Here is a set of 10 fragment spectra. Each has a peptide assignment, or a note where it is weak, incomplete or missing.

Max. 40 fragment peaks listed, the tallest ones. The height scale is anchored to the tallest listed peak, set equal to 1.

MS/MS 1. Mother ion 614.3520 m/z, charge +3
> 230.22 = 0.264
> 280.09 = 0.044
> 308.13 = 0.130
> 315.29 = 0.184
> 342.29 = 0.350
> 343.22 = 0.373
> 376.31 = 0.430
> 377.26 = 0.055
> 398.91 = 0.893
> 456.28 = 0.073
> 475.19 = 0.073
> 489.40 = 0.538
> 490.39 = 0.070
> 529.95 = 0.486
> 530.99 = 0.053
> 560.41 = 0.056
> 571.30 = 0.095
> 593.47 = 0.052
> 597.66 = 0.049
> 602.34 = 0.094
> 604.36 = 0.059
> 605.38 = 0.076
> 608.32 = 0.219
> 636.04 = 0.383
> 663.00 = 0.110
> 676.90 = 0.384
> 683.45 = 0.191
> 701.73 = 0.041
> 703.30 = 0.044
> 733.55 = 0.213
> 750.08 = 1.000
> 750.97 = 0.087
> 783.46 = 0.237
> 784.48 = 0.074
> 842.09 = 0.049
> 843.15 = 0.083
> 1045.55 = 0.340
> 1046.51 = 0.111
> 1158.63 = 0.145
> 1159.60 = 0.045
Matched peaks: y1 +K(+229.16) = 376.31 | y2 +L = 489.40 | y3 +H(+57.02) = 683.45 | y3^2+ = 342.29 | y4^2+ +L = 398.91 | y5^2+ +D = 456.28 | y6^2+ +F = 529.95 | y8^2+ +PD = 636.04 | y9^2+ +M = 701.73 | y10^2+ +P = 750.08 | b1 +(+229.16)-I = 343.22 | b3 +PM = 571.30 | b5 +PD = 783.46 | b7 +FD = 1045.55 | b8 +L = 1158.63 | b9^2+ +H(+57.02) = 676.90 | b10^2+ +L = 733.55 | a1 = 315.29 | precursor-H2O^3+ = 608.32 | y1 isotope = 377.26 | y2 isotope = 490.39 | b5 isotope = 784.48 | b7 isotope = 1046.51 | b8 isotope = 1159.60
Possible peptides:
1. (+229.16)-IPMPDFDLH(+57.02)LK(+229.16) | 90%

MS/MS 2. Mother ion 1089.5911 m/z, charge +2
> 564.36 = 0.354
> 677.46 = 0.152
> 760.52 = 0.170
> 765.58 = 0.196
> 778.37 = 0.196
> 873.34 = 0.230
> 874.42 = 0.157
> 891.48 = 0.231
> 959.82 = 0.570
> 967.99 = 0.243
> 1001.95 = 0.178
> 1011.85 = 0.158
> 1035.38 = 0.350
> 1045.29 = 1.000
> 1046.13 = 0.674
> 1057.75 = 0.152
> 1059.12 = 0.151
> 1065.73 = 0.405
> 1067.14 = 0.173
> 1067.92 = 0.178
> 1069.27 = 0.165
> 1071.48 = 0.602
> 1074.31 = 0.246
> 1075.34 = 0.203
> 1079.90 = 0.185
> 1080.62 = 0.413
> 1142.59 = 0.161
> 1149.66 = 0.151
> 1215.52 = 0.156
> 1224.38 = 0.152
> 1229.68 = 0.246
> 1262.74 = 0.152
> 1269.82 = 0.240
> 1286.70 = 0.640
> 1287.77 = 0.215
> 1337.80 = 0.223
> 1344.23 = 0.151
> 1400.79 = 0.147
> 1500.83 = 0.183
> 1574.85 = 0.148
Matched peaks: y3 +TSK(+229.16) = 564.36 | y4 +L = 677.46 | y8 = 1142.59 | y9 +S = 1229.68 | y10 +G = 1286.70 | b6 = 778.37 | b7 +I = 891.48 | b10 +GSN = 1149.66 | b12 +ST = 1337.80 | b13 +Y = 1500.83 | b6-H2O = 760.52 | precursor-H2O^2+ = 1079.90 | y10 isotope = 1287.77
Possible peptides:
1. (+229.16)-SLSSSSIGSNSTYLTSK(+229.16) at M+1 | 99%

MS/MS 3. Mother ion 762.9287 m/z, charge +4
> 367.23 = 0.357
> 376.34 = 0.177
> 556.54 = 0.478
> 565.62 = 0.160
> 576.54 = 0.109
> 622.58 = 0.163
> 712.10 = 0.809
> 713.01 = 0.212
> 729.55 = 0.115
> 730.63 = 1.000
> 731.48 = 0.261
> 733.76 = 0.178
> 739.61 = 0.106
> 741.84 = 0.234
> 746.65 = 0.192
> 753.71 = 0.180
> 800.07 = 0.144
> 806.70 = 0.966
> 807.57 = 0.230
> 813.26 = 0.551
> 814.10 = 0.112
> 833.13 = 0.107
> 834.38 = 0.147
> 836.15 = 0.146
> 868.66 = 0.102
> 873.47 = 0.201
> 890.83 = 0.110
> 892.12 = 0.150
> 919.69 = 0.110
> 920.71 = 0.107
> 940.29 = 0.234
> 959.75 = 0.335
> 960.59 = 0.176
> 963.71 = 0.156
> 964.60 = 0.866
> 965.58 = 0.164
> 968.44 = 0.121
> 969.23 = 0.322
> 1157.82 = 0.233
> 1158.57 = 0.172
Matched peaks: y1 +K(+229.16) = 376.34 | y2 +K(+229.16) = 733.76 | y2^2+ = 367.23 | y4 +AD = 919.69 | y6^2+ +PL = 565.62 | y7^2+ +N = 622.58 | y9^2+ +SF = 739.61 | y10^2+ +F = 813.26 | y13^2+ +PVD = 968.44 | y19^3+ = 873.47 | b5 = 729.55 | b8^2+ +RPE = 556.54 | b11^2+ +PVD = 712.10 | b15^2+ = 959.75 | b19^2+ = 1157.82 | b7-H2O = 964.60 | b7-H2O isotope = 965.58
Possible peptides:
1. (+229.16)-AELGERPEPVDFSFNPLADK(+229.16)K(+229.16) at M+2 | 99%

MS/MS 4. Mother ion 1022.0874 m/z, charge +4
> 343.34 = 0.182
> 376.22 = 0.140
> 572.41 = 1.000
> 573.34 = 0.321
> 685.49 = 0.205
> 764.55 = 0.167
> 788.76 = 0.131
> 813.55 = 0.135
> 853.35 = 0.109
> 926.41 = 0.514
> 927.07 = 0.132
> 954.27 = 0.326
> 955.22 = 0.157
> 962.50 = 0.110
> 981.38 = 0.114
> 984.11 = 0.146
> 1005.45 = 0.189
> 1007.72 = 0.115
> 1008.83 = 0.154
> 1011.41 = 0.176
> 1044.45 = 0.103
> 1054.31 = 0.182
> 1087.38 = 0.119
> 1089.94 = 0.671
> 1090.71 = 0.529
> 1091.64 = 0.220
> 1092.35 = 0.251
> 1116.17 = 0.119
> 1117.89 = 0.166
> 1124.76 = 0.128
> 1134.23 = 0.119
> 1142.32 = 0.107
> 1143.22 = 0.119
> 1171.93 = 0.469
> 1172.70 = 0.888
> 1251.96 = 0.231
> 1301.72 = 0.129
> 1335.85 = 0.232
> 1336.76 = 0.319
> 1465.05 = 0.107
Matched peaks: y1 +K(+229.16) = 376.22 | y3 +PV = 572.41 | y4 +I = 685.49 | y5 +Q = 813.55 | y15^2+ = 954.27 | y18^2+ +AQQ = 1117.89 | b1 +(+229.16)-L = 343.34 | b6 = 764.55 | b8 +PT = 962.50 | b20^2+ = 1089.94 | b23^2+ +PQV = 1251.96 | b24^2+ +V = 1301.72 | y10-H2O = 1336.76 | b17^2+ or y6 = 926.41 | y3 isotope = 573.34
Possible peptides:
1. (+229.16)-LPPAGVPTAALSSALQFAQQPQVVEAQTQLQIPVK(+229.16) at M+1 | 90%

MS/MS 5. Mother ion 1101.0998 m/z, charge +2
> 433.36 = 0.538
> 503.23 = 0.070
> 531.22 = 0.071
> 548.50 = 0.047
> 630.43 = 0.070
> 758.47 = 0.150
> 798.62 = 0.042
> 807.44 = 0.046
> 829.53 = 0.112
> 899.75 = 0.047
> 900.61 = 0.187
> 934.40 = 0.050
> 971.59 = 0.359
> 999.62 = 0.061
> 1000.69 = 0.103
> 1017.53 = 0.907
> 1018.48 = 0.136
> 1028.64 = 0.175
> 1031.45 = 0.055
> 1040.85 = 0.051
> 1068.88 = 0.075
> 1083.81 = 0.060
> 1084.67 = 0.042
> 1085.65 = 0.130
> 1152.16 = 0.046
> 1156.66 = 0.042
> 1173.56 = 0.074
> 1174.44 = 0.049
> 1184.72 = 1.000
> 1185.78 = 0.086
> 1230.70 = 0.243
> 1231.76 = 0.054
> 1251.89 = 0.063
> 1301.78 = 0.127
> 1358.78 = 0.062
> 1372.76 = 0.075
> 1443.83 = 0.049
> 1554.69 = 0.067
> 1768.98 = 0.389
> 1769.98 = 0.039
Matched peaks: y2 +GK(+229.16) = 433.36 | y3 +N(+0.98) = 548.50 | y9 = 1017.53 | y11 +GV = 1173.56 | y12 +G = 1230.70 | y13 +A = 1301.78 | y14 +A = 1372.76 | y15 +A = 1443.83 | b4 = 630.43 | b5 +Q = 758.47 | b6 +A = 829.53 | b7 +A = 900.61 | b8 +A = 971.59 | b9 +G = 1028.64 | b10 +G = 1085.65 | b11 +V = 1184.72 | b18 = 1768.98 | y9-H2O = 999.62 | a3 = 503.23 | a9 = 1000.69 | y9 isotope = 1018.48 | y11 isotope = 1174.44 | b11 isotope = 1185.78 | y12 isotope = 1231.76 | b18 isotope = 1769.98
Possible peptides:
1. (+229.16)-TSIVQAAAGGVPGGGSNN(+0.98)GK(+229.16) | 98%

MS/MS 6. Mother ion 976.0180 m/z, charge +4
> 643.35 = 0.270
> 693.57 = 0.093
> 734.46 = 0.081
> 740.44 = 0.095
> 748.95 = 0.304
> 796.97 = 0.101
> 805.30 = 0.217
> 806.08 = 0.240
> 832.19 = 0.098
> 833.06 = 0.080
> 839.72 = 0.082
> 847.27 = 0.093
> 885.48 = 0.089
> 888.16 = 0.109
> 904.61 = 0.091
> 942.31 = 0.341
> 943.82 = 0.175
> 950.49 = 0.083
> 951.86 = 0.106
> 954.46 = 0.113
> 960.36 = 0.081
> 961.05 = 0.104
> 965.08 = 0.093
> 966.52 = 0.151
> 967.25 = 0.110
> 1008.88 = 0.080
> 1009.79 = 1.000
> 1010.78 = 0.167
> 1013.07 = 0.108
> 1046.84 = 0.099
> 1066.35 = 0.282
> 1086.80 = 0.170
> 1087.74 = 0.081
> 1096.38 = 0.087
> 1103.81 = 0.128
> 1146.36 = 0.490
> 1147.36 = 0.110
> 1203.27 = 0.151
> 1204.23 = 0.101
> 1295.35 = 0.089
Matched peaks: y4 = 734.46 | y11^2+ = 904.61 | y12^2+ +I = 961.05 | y13^2+ +P = 1009.79 | y14^2+ +L = 1066.35 | y15^2+ +C(+57.02) = 1146.36 | y18^2+ +GQI = 1295.35 | y24^3+ = 1086.80 | b3 +(+229.16)-IYH = 643.35 | b4 +P = 740.44 | b11^2+ = 748.95 | b13^2+ +IC(+57.02) = 885.48 | b14^2+ +L = 942.31 | b17^2+ +PII = 1103.81
Possible peptides:
1. (+229.16)-IYHPNVDENGQIC(+57.02)LPIISSENWK(+229.16)PC(+57.02)TK(+229.16) at M+1 | 90%

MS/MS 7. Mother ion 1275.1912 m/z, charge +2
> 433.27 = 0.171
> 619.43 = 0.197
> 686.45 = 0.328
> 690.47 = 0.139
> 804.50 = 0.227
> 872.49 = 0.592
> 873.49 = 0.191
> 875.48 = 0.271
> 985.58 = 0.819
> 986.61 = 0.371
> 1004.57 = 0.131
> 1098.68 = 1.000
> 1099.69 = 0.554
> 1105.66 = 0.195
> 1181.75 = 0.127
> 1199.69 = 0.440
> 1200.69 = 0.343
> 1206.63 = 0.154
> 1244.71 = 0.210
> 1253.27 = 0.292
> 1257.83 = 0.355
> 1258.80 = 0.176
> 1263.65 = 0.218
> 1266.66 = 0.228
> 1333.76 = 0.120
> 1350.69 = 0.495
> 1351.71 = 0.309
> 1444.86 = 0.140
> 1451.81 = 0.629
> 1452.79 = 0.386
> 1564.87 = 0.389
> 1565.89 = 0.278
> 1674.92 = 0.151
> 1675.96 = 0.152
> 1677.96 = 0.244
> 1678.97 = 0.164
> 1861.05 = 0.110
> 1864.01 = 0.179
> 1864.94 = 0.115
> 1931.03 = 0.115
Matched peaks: none
Possible peptides: unknown

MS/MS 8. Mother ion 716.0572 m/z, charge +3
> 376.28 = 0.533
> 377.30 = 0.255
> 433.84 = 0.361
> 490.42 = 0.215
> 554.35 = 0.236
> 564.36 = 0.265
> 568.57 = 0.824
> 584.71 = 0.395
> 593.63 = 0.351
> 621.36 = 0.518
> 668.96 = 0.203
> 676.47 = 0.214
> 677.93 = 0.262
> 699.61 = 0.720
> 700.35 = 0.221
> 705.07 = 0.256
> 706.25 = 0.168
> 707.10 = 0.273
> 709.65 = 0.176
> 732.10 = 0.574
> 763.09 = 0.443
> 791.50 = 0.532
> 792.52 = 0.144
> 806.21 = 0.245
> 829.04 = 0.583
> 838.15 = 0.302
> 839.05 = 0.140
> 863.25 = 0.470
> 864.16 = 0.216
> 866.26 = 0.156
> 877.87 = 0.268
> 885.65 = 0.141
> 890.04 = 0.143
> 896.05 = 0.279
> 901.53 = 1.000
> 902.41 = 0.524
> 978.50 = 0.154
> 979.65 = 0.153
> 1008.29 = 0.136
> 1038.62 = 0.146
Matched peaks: y1 +K(+229.16) = 376.28 | y3 +GM = 564.36 | y4 +G = 621.36 | y6 +GL = 791.50 | y8 +SC(+57.02) = 1038.62 | b6^2+ = 433.84 | b8^2+ +IQ = 554.35 | b10^2+ +SC(+57.02) = 677.93 | b12^2+ +GL = 763.09 | b15^2+ +GGM = 885.65 | b10-H2O^2+ = 668.96 | b7^2+ or y2-NH3 = 490.42 | y6 isotope = 792.52
Possible peptides:
1. (+229.16)-EGISHLIQSC(+57.02)GLGGMK(+229.16) at M+1 | 99%

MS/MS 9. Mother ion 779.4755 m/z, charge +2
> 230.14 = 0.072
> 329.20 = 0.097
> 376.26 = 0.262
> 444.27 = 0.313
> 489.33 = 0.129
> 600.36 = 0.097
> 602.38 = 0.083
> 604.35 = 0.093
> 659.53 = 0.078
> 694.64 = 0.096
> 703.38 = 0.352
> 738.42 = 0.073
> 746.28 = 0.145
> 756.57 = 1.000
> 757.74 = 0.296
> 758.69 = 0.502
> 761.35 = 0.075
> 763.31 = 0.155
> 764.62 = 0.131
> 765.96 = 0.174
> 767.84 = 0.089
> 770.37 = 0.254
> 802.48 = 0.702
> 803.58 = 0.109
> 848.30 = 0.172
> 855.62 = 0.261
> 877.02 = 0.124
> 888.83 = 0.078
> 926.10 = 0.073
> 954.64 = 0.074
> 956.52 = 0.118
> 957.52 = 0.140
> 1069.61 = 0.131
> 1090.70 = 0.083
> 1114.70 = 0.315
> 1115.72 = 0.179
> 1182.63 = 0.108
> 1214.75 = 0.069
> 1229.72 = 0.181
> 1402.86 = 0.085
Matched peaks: y1 +K(+229.16) = 376.26 | y2 +I = 489.33 | y3 +I = 602.38 | y4 +G = 659.53 | y5 +P = 756.57 | y6 +V = 855.62 | y7 +V = 954.64 | y8 +C(+57.02) = 1114.70 | y9 +N(+0.98) = 1229.72 | b1 +(+229.16)-V = 329.20 | b2 +N(+0.98) = 444.27 | b3 +C(+57.02) = 604.35 | b4 +V = 703.38 | b5 +V = 802.48 | b7 +PG = 956.52 | b8 +I = 1069.61 | b9 +I = 1182.63 | y5-H2O = 738.42 | precursor-H2O^2+ = 770.37 | y5 isotope = 757.74 | b5 isotope = 803.58 | y8 isotope = 1115.72
Possible peptides:
1. (+229.16)-VN(+0.98)C(+57.02)VVPGIIK(+229.16) | 99%

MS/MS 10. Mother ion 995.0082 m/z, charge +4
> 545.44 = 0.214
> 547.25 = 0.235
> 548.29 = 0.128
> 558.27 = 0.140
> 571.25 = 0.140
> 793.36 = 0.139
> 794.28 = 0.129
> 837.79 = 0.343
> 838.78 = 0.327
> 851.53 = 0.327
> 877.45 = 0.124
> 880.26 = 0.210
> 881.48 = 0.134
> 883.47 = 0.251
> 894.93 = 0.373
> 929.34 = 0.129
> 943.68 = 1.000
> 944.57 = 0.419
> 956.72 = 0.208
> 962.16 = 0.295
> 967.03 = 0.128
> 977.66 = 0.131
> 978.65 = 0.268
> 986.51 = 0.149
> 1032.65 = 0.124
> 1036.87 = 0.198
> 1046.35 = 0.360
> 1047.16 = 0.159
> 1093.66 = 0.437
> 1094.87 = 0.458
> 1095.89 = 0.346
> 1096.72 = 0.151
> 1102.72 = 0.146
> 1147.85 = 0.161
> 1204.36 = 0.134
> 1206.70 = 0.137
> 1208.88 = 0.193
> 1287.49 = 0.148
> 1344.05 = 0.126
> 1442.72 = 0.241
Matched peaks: y8 = 883.47 | y10 +PL = 1093.66 | y10^2+ = 547.25 | y11 +L = 1206.70 | y16^2+ = 851.53 | y18^2+ +PS = 943.68 | b3 +(+229.16)-VSE = 545.44 | b9 = 1102.72 | b18^2+ = 1046.35 | b26^2+ = 1442.72 | y17^2+ or b15^2+ = 894.93 | b19^2+ or y21^2+ = 1094.87
Possible peptides:
1. (+229.16)-VSEPGTSSQQ(+0.98)SDEILSESPSPSDPVLPLPALIQEGR | 20%
2. (+229.16)-VSEPGTSSQ(+0.98)QSDEILSESPSPSDPVLPLPALIQEGR | 15%

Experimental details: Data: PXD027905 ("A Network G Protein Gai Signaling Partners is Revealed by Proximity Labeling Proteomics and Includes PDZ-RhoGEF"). Source organism: Homo sapiens. Reduction with DTT, chloroacetamide alkylation, trypsin digestion, C18 desalting, TMT10plex labeling, pooled, high-pH reversed-phase fractionation into 8 fractions; nano-LC C18 50 cm, Orbitrap Fusion, multinotch SPS-MS3 quantitation. Protein digestion was performed with trypsin. These are CID spectra acquired on Orbitrap Fusion. Fragments were measured at unit resolution, so match them within 0.5 m/z.